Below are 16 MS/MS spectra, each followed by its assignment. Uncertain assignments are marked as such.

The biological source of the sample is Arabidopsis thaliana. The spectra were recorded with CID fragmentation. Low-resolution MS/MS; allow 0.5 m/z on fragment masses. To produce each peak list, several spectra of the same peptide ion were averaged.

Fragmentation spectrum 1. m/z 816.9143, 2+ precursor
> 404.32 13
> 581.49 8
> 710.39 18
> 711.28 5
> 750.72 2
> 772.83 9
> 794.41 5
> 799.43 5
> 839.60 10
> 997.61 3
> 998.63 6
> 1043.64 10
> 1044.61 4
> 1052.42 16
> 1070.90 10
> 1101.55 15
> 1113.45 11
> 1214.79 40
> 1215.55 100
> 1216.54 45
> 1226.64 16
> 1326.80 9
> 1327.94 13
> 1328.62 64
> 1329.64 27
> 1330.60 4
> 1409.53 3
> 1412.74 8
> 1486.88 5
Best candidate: [+304.2054]-IYEMMAMAVGGR
Conf.: 0.90
Theoretical neutral mass: 1631.8140 Da | Protein match: Heat shock protein 90-5, chloroplastic (HSP90-5, Q9SIF2) | Species: Arabidopsis thaliana | Residues whose order the peaks leave open: M4-A6, M7-R12
Fragment assignments: 1052.42 y10, 1215.55 y11, 581.49 b2, 710.39 b3, 1043.64 b6, 1326.80 b9-H2O, 711.28 b3 13C, 1044.61 b6 13C, 1216.54 y11 13C

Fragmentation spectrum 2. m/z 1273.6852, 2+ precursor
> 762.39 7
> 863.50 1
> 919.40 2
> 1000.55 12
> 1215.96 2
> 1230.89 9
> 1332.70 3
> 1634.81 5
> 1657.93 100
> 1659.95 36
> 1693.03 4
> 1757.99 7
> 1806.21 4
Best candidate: [+304.2054]-ELENVPMVTTESGLQYK[+304.2054]
Conf.: 0.60
Fragment assignments: 1657.93 y12, 1000.55 y15++, 1634.81 b12, 762.39 a4

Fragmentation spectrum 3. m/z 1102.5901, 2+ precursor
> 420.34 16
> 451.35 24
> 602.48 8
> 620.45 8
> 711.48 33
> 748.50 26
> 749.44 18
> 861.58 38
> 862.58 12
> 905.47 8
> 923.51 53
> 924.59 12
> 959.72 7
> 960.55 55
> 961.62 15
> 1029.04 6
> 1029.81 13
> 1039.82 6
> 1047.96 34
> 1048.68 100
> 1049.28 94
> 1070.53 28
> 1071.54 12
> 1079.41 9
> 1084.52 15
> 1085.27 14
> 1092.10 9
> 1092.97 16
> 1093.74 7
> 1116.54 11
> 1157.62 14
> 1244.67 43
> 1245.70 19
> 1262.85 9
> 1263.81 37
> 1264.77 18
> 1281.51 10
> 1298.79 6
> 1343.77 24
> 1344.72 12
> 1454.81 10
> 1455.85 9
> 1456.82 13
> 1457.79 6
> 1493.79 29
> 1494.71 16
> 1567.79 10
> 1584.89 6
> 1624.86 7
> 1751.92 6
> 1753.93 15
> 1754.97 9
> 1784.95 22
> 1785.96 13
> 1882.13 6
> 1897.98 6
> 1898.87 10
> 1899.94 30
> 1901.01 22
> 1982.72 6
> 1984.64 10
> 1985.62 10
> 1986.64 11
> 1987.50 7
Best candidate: [+304.2054]-DSIQIVSSFPDMEK[+304.2054]
Conf.: 0.99
Theoretical neutral mass: 2203.1656 Da | Protein match: Trigger factor-like protein TIG, Chloroplastic (TIG, Q8S9L5) | Species: Arabidopsis thaliana | Residues whose order the peaks leave open: S2-I3, P10-D11
Fragment assignments: 451.35 y1, 711.48 y3, 923.51 y5, 1070.53 y6, 1157.62 y7, 1244.67 y8, 1343.77 y9, 1456.82 y10, 1584.89 y11, 1784.95 y13, 420.34 b1, 620.45 b3, 748.50 b4, 861.58 b5, 960.55 b6, 1493.79 b11, 1624.86 b12, 1753.93 b13, 905.47 y5-H2O, 1567.79 y11-NH3, 602.48 b3-H2O, 1263.81 b9-H2O, 862.58 b5 13C, 924.59 y5 13C, 961.62 b6 13C, 1071.54 y6 13C, 1245.70 y8 13C, 1344.72 y9 13C, 1457.79 y10 13C, 1494.71 b11 13C, 1754.97 b13 13C, 1785.96 y13 13C

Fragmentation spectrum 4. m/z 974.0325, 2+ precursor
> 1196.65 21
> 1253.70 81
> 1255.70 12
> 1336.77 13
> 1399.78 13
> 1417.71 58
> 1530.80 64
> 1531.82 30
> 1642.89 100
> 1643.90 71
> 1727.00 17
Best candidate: [+304.2054]-IIYGGSVNGGNC[+57.0215]K[+304.2054]
Conf.: 0.90
Theoretical neutral mass: 1946.0505 Da | Protein match: Triosephosphate isomerase, cytosolic (CTIMC, P48491) | Species: Arabidopsis thaliana | Residues whose order the peaks leave open: I1-Y3, G5-N11, C12-K13
Fragment assignments: 1196.65 y9, 1253.70 y10, 1336.77 b11, 1399.78 y11-NH3

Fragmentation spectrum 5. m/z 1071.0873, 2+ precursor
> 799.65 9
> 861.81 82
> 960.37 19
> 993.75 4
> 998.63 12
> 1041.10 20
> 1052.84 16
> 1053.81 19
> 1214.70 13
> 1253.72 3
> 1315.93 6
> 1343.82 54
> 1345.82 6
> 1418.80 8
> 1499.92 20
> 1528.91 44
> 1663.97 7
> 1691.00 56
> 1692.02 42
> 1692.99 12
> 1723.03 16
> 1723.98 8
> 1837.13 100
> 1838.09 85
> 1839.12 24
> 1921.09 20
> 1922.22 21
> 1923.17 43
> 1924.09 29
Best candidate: [+304.2054]-DRFLFC[+57.0215]AEAIYK[+304.2054]
Conf.: 0.99
Theoretical neutral mass: 2140.1601 Da | Protein match: Ribulose bisphosphate carboxylase large chain (rbcL, O03042) | Species: Arabidopsis thaliana | Residues whose order the peaks leave open: R2-F3, L4-C6, A9-Y11
Fragment assignments: 998.63 y6, 1418.80 y9, 861.81 y11++, 1214.70 b7, 1343.82 b8, 1691.00 b11, 1315.93 a8, 1499.92 a10, 1692.02 b11 13C

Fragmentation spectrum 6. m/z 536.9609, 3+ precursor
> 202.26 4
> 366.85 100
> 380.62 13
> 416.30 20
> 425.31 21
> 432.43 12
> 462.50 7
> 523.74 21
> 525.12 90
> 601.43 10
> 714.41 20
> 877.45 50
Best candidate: [+304.2054]-IVC[+57.0215]TVGPSTNTR
Conf.: 0.60
Fragment assignments: 366.85 y7++, 416.30 y8++, 877.45 b5, 714.41 y7-H2O, 601.43 b9-H2O++

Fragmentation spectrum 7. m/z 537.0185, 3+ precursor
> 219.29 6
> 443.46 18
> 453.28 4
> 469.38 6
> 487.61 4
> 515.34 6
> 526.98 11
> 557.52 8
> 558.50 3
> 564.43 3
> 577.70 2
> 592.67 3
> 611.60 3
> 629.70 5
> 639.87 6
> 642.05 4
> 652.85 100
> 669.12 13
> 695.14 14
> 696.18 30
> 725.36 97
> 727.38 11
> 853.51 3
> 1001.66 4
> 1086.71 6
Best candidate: [+304.2054]-FK[+304.2054]PALVAVR
Conf.: 0.90
Theoretical neutral mass: 1608.0337 Da | Protein match: 1-deoxy-D-xylulose 5-phosphate reductoisomerase, chloroplastic (DXR, Q9XFS9) | Species: Arabidopsis thaliana | Residues whose order the peaks leave open: F1-K2, P3-A4, L5-R9
Fragment assignments: 557.52 y5, 725.36 y7, 526.98 b4++, 558.50 y5 13C

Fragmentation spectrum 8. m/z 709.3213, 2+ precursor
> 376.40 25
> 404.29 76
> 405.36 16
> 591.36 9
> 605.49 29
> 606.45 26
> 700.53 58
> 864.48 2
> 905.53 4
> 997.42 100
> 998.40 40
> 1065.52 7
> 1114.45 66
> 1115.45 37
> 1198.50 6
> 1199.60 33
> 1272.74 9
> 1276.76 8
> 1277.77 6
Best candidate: [+304.2054]-VC[+57.0215]TSEDSC[+57.0215]R
Conf.: 0.60
Fragment assignments: 404.29 b1, 864.48 b5-NH3, 1065.52 b7-H2O, 376.40 a1, 700.53 p-H2O++, 405.36 b1 13C

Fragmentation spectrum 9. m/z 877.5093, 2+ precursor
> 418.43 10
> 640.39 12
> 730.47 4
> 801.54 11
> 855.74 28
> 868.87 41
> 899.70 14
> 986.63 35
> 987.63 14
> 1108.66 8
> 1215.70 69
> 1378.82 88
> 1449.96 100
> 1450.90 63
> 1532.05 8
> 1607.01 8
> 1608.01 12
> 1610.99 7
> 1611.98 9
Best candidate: [+304.2054]-AYTQSVATLNLLR
Conf.: 0.90
Theoretical neutral mass: 1753.0041 Da | Protein match: Phospho-2-dehydro-3-deoxyheptonate aldolase 2, chloroplastic (DHS2, Q00218) | Species: Arabidopsis thaliana | Residues whose order the peaks leave open: V6-R13
Fragment assignments: 899.70 y8, 986.63 y9, 1215.70 y11, 1378.82 y12, 640.39 b3, 1108.66 b8-H2O, 868.87 p-H2O++, 987.63 y9 13C

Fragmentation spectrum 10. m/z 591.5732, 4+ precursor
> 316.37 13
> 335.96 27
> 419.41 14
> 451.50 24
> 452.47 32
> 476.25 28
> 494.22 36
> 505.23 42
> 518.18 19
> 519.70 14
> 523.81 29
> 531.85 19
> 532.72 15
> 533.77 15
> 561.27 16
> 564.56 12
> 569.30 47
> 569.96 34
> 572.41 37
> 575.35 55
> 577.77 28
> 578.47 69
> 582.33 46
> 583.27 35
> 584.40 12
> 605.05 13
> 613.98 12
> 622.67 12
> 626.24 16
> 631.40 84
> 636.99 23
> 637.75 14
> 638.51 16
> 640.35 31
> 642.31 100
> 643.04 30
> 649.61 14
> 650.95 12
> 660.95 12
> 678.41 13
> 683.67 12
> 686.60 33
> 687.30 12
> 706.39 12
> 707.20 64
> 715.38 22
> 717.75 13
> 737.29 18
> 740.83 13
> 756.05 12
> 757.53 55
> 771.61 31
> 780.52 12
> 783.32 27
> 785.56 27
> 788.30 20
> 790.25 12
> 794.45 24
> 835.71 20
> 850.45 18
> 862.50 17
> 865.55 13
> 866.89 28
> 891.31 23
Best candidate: [+304.2054]-FMGPLTEGK[+304.2054]YPDIMR
Conf.: 0.99
Theoretical neutral mass: 2362.2639 Da | Protein match: Myrosinase 1 (TGG1, P37702) | Species: Arabidopsis thaliana | Residues whose order the peaks leave open: P11-D12, I13-R15
Fragment assignments: 419.41 y3, 631.40 y5, 794.45 y6, 613.98 y7++, 642.31 y8++, 707.20 y9++, 757.53 y10++, 862.50 y12++, 891.31 y13++, 452.47 b1, 640.35 b3, 737.29 b4, 850.45 b5, 569.30 b8++, 785.56 b9++

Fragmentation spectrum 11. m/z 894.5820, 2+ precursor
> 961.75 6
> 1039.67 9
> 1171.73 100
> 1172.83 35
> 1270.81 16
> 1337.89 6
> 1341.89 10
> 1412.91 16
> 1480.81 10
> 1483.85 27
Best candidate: [+304.2054]-AAAVPIVIAINK[+304.2054]
Conf.: 0.99
Theoretical neutral mass: 1787.1494 Da | Protein match: Translation initiation factor IF-2, chloroplastic (At1g17220, Q9SHI1) | Species: Arabidopsis thaliana | Residues whose order the peaks leave open: P5-I6, V7-I8, A9-N11
Fragment assignments: 961.75 y6, 1171.73 y8, 1270.81 y9, 1341.89 y10, 1412.91 y11, 1039.67 b8, 1337.89 b11, 1172.83 y8 13C

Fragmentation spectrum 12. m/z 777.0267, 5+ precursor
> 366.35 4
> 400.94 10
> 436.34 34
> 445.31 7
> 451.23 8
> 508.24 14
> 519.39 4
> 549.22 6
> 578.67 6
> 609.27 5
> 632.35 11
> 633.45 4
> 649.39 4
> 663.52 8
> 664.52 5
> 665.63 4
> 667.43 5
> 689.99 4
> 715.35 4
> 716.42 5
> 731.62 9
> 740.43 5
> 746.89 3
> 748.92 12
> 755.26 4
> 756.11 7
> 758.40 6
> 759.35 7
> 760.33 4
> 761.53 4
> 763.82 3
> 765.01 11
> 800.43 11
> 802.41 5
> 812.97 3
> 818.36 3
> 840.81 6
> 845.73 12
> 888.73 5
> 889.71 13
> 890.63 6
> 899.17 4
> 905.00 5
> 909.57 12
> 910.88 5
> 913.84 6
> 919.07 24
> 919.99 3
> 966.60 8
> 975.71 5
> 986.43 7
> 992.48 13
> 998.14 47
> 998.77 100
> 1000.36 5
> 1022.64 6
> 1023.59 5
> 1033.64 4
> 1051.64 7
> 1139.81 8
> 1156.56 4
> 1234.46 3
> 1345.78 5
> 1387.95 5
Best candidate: [+304.2054]-TLLVSAPGLGQYVSGAILFEETLYQSTTEGK[+304.2054]
Conf.: 0.99
Theoretical neutral mass: 3880.0971 Da | Protein match: Fructose-bisphosphate aldolase 2, chloroplastic (FBA2, Q944G9) | Species: Arabidopsis thaliana | Residues whose order the peaks leave open: T1-L2, G8-L9, G10-I17, F19-E29
Fragment assignments: 451.23 y1, 508.24 y2, 919.07 y13++, 519.39 b2, 632.35 b3, 731.62 b4, 818.36 b5, 889.71 b6, 986.43 b7, 1156.56 b9, 966.60 b17++, 800.43 b5-H2O, 845.73 y12++ or b14++, 633.45 b3 13C, 890.63 b6 13C

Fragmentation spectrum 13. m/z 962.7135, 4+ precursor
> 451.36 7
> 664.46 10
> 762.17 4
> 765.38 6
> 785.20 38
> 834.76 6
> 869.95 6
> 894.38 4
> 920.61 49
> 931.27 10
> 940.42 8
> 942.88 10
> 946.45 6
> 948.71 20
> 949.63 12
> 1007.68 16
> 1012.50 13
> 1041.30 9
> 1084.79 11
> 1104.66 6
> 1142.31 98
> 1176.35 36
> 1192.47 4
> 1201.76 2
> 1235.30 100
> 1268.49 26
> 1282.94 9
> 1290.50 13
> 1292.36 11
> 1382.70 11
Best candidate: [+304.2054]-AGAC[+57.0215]STC[+57.0215]AGQIVSGNVDQSDGSFLEDSHLEK[+304.2054]
Conf.: 0.60
Fragment assignments: 451.36 y1, 948.71 y14++, 1290.50 y21++, 946.45 y24+++, 664.46 b4, 1012.50 b7, 1268.49 b10, 869.95 b15++, 1041.30 b18++, 1084.79 b19++, 1142.31 b20++

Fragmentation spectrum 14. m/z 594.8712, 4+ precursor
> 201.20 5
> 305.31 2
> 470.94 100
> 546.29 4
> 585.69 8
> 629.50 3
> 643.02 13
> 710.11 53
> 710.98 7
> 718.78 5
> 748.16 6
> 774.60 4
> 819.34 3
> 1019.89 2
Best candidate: [+304.2054]-GLGLEYTVISVGK[+304.2054]K[+304.2054]
Conf.: 0.60
Fragment assignments: 470.94 y3++, 774.60 b5, 718.78 b11++, 643.02 b13+++, 710.11 b11-H2O++

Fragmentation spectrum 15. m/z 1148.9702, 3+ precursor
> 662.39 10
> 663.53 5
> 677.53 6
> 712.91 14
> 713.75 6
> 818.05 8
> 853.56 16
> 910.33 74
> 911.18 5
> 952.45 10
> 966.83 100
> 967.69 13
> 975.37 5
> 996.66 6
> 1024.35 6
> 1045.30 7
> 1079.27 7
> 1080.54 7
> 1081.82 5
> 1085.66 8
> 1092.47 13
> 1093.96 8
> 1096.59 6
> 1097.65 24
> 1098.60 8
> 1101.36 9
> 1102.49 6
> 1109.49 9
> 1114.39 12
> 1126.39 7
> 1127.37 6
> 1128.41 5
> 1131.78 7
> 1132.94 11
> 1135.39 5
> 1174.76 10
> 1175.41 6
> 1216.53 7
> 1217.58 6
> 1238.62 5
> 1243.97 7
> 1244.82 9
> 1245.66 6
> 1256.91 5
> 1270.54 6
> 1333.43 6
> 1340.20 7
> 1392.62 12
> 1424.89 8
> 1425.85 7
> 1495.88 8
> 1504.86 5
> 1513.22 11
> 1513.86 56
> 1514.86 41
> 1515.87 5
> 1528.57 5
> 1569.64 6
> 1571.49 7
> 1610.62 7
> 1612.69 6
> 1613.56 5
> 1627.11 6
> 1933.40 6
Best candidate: [+304.2054]-SGNVPGVGLMHAPIALLPTAFPEAYWK[+304.2054]
Conf.: 0.90
Theoretical neutral mass: 3443.8889 Da | Protein match: Glutathione synthetase, chloroplastic (GSH2, P46416) | Species: Arabidopsis thaliana | Residues whose order the peaks leave open: S1-V4, P5-L9, M10-H11, P13-I14, A15-L16, P18-A20, P22-K27
Fragment assignments: 1097.65 y6, 1244.82 y7, 1513.86 y10, 1392.62 y23++, 662.39 b4, 1085.66 b9, 677.53 b11++, 1424.89 b12, 712.91 b12++, 818.05 b14++, 910.33 b16++, 966.83 b17++, 1101.36 b20++, 1174.76 b21++, 1080.54 y6-NH3, 1495.88 y10-H2O, 1504.86 b13-NH3, 853.56 b15++ or y4-H2O, 1092.47 b20-H2O++ or b20-NH3++, 663.53 b4 13C, 1098.60 y6 13C, 1245.66 y7 13C, 1425.85 b12 13C, 1514.86 y10 13C

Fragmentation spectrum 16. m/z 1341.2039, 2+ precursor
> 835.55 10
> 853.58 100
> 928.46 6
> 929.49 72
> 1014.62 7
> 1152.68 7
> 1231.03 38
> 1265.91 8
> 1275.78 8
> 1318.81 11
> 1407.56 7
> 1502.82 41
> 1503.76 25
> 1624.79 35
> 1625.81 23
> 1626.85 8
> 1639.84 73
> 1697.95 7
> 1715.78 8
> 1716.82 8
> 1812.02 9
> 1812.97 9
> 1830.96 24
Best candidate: [+304.2054]-FYNAEIHSAAFC[+57.0215]LPSFAK[+304.2054]
Conf.: 0.90
Theoretical neutral mass: 2680.3933 Da | Protein match: Spermidine synthase 1 (SPDSYN1, Q9ZUB3) | Species: Arabidopsis thaliana | Residues whose order the peaks leave open: F1-E5, S8-C12, P14-K18
Fragment assignments: 853.58 y5, 1502.82 y11, 1639.84 y12, 929.49 b5, 1715.78 b12, 835.55 y5-H2O, 1697.95 b12-H2O, 1812.02 b13-NH3, 1014.62 a6, 1503.76 y11 13C, 1716.82 b12 13C, 1812.97 b13-NH3 13C